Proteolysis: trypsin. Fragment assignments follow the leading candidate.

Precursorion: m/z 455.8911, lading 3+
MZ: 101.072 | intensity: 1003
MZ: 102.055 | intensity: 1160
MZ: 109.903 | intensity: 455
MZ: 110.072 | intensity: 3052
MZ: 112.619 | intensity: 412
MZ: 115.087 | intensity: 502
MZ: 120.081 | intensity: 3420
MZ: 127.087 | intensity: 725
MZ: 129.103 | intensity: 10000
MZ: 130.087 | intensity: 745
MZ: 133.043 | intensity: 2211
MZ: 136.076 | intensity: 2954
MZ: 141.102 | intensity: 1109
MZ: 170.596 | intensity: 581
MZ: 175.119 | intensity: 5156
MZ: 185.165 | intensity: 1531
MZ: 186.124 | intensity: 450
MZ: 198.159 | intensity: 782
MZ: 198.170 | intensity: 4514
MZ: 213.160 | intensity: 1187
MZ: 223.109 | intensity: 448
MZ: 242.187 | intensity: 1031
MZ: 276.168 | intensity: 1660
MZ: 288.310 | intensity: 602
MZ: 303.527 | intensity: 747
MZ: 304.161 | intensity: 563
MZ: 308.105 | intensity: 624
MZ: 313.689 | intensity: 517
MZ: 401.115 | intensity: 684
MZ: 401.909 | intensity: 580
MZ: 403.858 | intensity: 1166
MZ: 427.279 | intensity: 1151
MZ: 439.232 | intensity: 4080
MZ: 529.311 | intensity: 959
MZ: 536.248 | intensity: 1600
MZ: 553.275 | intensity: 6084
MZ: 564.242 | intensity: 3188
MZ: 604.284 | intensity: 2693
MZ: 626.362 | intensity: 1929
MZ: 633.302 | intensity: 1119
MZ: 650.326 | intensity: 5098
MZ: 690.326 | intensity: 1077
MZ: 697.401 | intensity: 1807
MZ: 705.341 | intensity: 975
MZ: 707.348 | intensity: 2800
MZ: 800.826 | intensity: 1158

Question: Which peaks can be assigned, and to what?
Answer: 175.119 -> y(1)+ +R | 276.168 -> y(2)+ +T | 439.232 -> y(3)+ +Y | 553.275 -> y(4)+ +N | 650.326 -> y(5)+ +P | 707.348 -> y(6)+ +G | 242.187 -> b(2)+ +LK | 536.248 -> y(4)-NH3+ | 633.302 -> y(5)-NH3+ | 690.326 -> y(6)-NH3+ | 101.072 -> Q immonium | 102.055 -> E immonium | 133.043 -> C(cam) immonium | 136.076 -> Y immonium

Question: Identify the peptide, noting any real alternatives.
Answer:
* LKQEC(+57.02)GPNYTR (confident)

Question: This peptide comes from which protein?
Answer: Putative cullin (G4VC71), residues 467 to 477.

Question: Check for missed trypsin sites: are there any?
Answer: Yes, 1: after K2.